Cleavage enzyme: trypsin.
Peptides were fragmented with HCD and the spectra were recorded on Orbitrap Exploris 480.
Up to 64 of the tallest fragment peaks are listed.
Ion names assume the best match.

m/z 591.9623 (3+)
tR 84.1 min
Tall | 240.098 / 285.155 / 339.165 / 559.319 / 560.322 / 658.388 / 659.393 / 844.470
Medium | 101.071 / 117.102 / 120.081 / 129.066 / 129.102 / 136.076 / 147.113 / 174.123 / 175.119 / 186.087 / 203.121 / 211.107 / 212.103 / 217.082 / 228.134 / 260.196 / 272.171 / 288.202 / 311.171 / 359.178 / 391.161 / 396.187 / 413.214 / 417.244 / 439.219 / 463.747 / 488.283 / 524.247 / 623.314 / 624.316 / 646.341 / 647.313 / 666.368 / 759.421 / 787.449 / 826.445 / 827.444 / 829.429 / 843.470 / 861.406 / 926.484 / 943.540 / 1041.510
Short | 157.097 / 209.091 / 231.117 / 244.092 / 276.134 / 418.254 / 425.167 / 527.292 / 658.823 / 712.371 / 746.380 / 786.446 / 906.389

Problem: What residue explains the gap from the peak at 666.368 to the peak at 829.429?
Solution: The observed gap, 163.061, agrees with the residue mass of tyrosine (Y), 163.063.

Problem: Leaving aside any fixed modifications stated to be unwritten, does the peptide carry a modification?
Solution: Nope.

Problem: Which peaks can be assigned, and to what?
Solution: {"y1 +R": 175.119, "y2 +P": 272.171, "y6": 666.368, "y7 +Y": 829.429, "y8 +P": 926.484, "y8(2+)": 463.747, "y9 +D": 1041.510, "y11(2+) +FQ": 658.823, "b2 +VQ": 228.134, "b3 +M": 359.178, "b2-NH3": 211.107, "Imm-Q": 101.071, "Imm-F": 120.081, "Imm-Y": 136.076}

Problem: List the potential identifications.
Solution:
  VQMVFQDPYGSLHPR (99%)

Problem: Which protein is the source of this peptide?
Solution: Glutathione import ATP-binding protein GsiA (RL4647, Q1MAA9, Rhizobium johnstonii), residues 81 to 95 (other genes whose proteins hold it: 34).

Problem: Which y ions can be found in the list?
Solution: y1, y2, y6, y7, y8, y9 and y11.

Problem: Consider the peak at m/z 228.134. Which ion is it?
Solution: m/z: 228.134 | Ion: b2 | Description: the first 2 residues (VQ), charge 1+